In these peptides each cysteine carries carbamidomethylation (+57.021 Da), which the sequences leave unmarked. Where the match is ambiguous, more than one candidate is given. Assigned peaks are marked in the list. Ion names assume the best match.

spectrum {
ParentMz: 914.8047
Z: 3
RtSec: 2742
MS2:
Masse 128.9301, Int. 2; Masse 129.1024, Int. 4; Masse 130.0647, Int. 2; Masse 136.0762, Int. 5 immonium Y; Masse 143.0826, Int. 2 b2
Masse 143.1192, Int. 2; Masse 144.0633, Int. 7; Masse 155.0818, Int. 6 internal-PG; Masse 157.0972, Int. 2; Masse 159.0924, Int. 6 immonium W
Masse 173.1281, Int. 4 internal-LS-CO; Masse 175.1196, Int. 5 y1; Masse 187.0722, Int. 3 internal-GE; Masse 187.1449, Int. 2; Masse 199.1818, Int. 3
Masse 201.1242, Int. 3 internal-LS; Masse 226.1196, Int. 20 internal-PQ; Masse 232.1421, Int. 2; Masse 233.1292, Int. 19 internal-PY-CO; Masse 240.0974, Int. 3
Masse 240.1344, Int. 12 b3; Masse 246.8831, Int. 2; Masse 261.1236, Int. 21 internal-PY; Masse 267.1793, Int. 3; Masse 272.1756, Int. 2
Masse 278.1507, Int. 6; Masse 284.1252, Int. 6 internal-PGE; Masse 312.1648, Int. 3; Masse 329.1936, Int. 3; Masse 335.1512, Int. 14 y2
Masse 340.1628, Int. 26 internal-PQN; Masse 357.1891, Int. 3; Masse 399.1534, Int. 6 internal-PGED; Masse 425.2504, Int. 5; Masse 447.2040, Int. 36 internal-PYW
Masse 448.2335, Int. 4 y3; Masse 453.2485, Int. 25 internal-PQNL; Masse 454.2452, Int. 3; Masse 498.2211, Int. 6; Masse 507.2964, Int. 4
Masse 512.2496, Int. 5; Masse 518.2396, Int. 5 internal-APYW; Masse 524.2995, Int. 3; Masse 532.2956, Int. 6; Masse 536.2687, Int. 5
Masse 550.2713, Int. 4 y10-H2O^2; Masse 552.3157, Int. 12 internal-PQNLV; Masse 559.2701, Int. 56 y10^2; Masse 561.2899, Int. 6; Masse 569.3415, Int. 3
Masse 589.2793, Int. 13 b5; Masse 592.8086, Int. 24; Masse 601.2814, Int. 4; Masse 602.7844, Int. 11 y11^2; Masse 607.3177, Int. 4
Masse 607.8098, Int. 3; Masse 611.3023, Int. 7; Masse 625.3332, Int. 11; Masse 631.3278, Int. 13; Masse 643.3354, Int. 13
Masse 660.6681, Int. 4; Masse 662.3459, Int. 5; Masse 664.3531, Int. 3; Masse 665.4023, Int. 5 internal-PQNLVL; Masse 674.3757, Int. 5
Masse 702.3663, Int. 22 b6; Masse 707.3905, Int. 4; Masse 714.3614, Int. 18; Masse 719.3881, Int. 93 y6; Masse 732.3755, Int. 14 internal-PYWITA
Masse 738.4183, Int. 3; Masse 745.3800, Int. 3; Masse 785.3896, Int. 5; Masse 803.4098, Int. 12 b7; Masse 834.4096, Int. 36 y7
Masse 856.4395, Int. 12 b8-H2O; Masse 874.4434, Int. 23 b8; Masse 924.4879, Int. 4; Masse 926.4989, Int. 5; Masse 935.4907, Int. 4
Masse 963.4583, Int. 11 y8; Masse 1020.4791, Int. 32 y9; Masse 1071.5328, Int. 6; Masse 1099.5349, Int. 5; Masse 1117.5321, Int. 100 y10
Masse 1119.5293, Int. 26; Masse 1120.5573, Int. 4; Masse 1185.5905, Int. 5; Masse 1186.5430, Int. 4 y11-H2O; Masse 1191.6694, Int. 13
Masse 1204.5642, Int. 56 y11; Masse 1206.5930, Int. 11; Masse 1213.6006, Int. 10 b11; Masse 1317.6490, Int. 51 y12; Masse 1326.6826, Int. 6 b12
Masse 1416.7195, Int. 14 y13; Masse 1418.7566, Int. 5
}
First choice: AAPYWITAPQNLVLSPGEDGTLICR
Chance of being right: 99%
Mods: only the fixed ones
Molecular formula: C123H192N32O37S
Error: +2.8 ppm
Share of listed intensity explained: 72%
Cleavages seen: 18 of 24
Source protein: Neuronal cell adhesion molecule (NRCAM, Q92823)
Protein positions: 359-383
Order not fixed by the main ion series: Y4-W5, P9-N11, G20-L22

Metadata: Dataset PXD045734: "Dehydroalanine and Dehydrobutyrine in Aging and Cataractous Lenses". Source organism: Homo sapiens. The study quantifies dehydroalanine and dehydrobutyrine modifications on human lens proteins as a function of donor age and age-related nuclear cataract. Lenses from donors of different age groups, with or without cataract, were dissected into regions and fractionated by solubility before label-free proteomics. Experimental condition: material: lens fiber cells; extract: urea-insoluble fraction. The peptides result from digestion with trypsin. Run on Q Exactive, fragmented with HCD.